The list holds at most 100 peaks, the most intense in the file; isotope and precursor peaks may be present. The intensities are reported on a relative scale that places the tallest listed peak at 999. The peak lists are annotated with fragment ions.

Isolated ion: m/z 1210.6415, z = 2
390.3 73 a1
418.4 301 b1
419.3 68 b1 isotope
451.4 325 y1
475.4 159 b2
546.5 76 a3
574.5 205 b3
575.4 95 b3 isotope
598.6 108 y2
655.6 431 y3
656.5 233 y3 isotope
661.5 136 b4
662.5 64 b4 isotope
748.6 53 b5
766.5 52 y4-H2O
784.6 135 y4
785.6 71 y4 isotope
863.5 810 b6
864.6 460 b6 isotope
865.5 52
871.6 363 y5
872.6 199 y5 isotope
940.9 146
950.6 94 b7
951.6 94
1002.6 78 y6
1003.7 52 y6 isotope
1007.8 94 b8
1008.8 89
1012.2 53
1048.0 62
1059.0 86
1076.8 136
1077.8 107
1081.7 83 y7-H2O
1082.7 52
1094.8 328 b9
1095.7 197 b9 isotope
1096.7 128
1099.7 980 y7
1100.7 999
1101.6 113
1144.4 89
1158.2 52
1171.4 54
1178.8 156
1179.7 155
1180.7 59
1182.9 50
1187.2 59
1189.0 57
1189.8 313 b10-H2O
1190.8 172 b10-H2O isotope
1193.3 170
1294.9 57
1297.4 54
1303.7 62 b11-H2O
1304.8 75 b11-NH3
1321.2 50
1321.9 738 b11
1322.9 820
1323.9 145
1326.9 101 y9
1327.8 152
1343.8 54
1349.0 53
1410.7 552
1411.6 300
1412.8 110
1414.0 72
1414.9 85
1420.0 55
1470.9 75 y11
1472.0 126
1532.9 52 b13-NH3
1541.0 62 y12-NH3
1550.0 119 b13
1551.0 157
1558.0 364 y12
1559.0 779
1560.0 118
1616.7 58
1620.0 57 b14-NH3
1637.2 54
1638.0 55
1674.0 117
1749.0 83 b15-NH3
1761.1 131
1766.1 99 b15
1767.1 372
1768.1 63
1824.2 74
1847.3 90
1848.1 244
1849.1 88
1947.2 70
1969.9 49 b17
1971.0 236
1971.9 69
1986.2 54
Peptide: [TMTpro]-IGVSSDSGSINPMSEGFK[TMTpro]
Confidence in the match: 99%
Competing matches: none in contention
PTMs: a TMTpro tag on the N-terminus and a TMTpro tag on K18; Chemical formula: C92[13C]14H172N22[15N]4O35S; Calculated mass: 2419.2550 Da; Explained intensity: 51%; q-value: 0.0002; Source protein: Nuclear pore complex protein Nup153 (NUP153, P49790); Taxon: Homo sapiens; Neutral mass: 2419.268 Da; Stretches of unproven order: I10-N11

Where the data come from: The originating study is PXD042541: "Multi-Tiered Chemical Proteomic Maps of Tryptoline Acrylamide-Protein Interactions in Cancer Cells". The sample under study is from Homo sapiens. Conditions of this sample: strain: Ramos; material: cells. Protease used: trypsin. Note that fragmentation was by CID. Fragments were measured at unit resolution, so match them within 0.5 m/z.